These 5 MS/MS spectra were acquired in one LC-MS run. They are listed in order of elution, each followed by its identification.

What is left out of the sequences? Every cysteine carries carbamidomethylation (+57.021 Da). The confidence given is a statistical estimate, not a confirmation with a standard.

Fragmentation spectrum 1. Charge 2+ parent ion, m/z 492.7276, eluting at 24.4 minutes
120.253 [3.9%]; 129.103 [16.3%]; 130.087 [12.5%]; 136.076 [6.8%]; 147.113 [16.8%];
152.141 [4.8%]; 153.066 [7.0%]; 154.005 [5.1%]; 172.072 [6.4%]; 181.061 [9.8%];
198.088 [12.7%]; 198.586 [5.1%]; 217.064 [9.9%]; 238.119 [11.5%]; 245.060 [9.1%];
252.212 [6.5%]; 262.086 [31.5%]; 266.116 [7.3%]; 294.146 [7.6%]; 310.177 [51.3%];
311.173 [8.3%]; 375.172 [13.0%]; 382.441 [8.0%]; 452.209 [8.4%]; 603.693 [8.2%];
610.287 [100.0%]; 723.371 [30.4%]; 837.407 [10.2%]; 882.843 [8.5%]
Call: M(ox)NIGNEYK - 0.99
Error: +2.5 ppm
Species: Homo sapiens
Stretches of unproven order: G4-E6
Identified fragments: [(129.103, "y1-H2O+"), (130.087, "y1-NH3+"), (136.076, "immonium Y"), (147.113, "y1+"), (172.072, "int(GN)"), (198.088, "b2-CH4SO+"), (245.060, "b2-NH3+"), (262.086, "b2+"), (310.177, "y2+"), (311.173, "b3-CH4SO+"), (375.172, "b3+"), (610.287, "y5+"), (723.371, "y6+"), (837.407, "y7+")]

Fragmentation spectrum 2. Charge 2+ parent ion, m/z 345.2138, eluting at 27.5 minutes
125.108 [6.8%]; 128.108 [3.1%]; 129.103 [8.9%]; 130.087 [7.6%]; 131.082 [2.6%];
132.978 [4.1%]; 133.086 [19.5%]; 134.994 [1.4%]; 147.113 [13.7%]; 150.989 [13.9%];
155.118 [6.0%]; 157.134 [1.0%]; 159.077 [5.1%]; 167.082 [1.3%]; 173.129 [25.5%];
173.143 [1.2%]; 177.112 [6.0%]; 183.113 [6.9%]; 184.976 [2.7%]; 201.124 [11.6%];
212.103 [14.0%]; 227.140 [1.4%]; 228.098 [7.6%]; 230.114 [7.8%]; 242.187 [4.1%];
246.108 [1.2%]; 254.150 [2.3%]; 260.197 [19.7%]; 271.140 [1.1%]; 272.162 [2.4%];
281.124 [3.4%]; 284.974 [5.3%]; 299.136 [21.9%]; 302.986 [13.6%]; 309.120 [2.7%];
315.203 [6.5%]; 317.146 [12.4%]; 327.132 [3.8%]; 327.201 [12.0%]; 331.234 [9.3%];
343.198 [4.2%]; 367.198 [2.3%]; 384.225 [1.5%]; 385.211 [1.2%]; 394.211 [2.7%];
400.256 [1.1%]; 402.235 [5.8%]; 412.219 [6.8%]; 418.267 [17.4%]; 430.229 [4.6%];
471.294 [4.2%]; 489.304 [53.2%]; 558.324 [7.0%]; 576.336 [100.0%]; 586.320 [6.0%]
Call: LSASALK - 0.99
Error: +1.6 ppm
Species: Homo sapiens
Stretches of unproven order: none
Identified fragments: [(129.103, "y1-H2O+"), (130.087, "y1-NH3+"), (131.082, "int(SA-CO)"), (147.113, "y1+"), (159.077, "int(SA)"), (173.129, "a2+"), (183.113, "b2-H2O+"), (201.124, "b2+"), (212.103, "int(ASA-H2O)"), (228.098, "int(SAS-H2O)"), (230.114, "int(ASA)"), (242.187, "y2-H2O+"), (246.108, "int(SAS)"), (254.150, "b3-H2O+"), (260.197, "y2+"), (272.162, "b3+"), (317.146, "int(SASA)"), (331.234, "y3+"), (343.198, "int(ASAL)"), (400.256, "y4-H2O+"), (402.235, "a5+"), (412.219, "b5-H2O+"), (418.267, "y4+"), (430.229, "b5+"), (471.294, "y5-H2O+"), (489.304, "y5+"), (558.324, "y6-H2O+"), (576.336, "y6+")]

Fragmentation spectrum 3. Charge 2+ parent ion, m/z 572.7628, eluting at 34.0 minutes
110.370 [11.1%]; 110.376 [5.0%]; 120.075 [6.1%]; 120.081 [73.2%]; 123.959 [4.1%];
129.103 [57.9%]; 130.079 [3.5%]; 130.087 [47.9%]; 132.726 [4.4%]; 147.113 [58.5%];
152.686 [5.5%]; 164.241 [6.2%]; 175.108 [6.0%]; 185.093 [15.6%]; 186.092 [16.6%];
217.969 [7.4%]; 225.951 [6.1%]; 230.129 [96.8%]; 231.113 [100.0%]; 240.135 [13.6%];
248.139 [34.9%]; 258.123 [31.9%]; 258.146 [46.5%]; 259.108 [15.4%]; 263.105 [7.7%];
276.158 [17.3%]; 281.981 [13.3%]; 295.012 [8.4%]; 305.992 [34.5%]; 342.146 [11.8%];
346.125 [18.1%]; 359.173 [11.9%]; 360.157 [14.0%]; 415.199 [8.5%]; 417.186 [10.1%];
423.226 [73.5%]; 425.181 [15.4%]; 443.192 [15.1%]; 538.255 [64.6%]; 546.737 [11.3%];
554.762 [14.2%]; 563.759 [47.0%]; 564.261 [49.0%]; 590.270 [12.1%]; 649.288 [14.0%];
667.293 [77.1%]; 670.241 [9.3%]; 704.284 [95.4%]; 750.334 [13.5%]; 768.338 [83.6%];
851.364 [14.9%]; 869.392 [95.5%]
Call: QFTTEDFEK - 0.99
Error: +2.3 ppm
Species: Homo sapiens
Stretches of unproven order: Q1-F2
Identified fragments: [(120.081, "immonium F"), (129.103, "y1-H2O+"), (130.087, "y1-NH3+"), (147.113, "y1+"), (248.139, "a2+"), (258.123, "b2-H2O+"), (258.146, "y2-H2O+"), (259.108, "b2-NH3+"), (263.105, "int(DF)"), (276.158, "y2+"), (346.125, "int(TED)"), (359.173, "b3-H2O+"), (360.157, "b3-NH3+"), (423.226, "y3+"), (538.255, "y4+"), (563.759, "precursor-H2O++"), (564.261, "precursor-H2O++ M+1"), (649.288, "y5-H2O+"), (667.293, "y5+"), (704.284, "b6-H2O+"), (750.334, "y6-H2O+"), (768.338, "y6+"), (851.364, "b7-H2O+"), (869.392, "y7+")]

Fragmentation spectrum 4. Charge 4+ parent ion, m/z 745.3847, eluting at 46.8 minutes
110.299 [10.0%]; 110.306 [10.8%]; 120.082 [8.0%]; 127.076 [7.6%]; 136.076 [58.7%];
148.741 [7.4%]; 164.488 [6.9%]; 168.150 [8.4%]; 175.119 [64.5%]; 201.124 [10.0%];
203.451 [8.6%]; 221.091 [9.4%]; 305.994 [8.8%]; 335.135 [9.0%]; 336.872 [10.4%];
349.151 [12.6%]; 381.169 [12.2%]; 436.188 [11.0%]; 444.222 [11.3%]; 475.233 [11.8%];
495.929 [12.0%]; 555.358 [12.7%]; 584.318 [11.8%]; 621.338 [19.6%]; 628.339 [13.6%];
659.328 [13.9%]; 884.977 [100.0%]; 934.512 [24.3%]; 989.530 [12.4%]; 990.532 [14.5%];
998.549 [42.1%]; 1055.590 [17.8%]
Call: YGQSTGEFLQVGGIHVVYDLSRKPGDR - 0.90
Error: +1.7 ppm
Species: Homo sapiens
Stretches of unproven order: Y1-G2, T5-L9, G12-K23, P24-D26
Identified fragments: [(120.082, "immonium F"), (136.076, "immonium Y"), (175.119, "y1+"), (201.124, "int(LS)"), (221.091, "b2+"), (349.151, "b3+"), (436.188, "b4+"), (444.222, "y4+"), (884.977, "y16++"), (934.512, "y17++"), (989.530, "y18-H2O++"), (998.549, "y18++")]

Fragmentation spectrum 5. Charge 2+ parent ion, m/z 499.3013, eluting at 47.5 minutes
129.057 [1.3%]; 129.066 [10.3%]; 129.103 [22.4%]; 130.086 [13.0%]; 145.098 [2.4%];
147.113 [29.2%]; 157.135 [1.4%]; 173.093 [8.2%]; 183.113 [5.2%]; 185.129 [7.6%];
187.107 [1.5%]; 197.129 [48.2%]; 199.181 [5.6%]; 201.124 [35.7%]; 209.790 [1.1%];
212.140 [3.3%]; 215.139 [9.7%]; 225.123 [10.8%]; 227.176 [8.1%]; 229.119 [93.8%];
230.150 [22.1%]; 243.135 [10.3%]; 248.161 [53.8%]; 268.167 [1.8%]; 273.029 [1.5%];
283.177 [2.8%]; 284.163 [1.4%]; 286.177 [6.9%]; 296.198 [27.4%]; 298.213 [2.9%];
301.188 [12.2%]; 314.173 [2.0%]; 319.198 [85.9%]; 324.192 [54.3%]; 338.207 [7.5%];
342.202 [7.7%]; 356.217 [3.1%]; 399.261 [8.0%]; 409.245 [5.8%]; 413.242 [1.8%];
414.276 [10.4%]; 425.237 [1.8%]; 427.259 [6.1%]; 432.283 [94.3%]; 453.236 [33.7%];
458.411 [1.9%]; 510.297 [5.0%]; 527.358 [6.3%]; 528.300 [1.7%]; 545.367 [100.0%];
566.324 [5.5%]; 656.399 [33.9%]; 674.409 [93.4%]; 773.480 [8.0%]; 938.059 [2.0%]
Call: (pyro)-QIVEIIATK - 0.99
Error: +2.5 ppm
Species: Homo sapiens
Stretches of unproven order: Q1-I2
Identified fragments: [(129.103, "y1-H2O+"), (130.086, "y1-NH3+"), (145.098, "int(AT-CO)"), (147.113, "y1+"), (157.135, "int(IA-CO)"), (173.093, "int(AT)"), (185.129, "int(IA)"), (197.129, "a2+"), (199.181, "int(II-CO)"), (201.124, "int(VE-CO)"), (215.139, "int(EI-CO)"), (225.123, "b2+"), (227.176, "int(II)"), (229.119, "int(VE)"), (230.150, "y2-H2O+"), (243.135, "int(EI)"), (248.161, "y2+"), (268.167, "int(IAT-H2O)"), (286.177, "int(IAT)"), (296.198, "a3+"), (298.213, "int(IIA)"), (301.188, "y3-H2O+"), (319.198, "y3+"), (324.192, "b3+"), (338.207, "int(EII-H2O)"), (342.202, "int(IVE)"), (356.217, "int(EII)"), (399.261, "int(IIAT)"), (414.276, "y4-H2O+"), (427.259, "int(EIIA)"), (432.283, "y4+"), (453.236, "b4+"), (527.358, "y5-H2O+"), (545.367, "y5+"), (566.324, "b5+"), (656.399, "y6-H2O+"), (674.409, "y6+"), (773.480, "y7+")]

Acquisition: The sample under study is from Homo sapiens. The proteins had been digested by trypsin. Ions fragmented via HCD.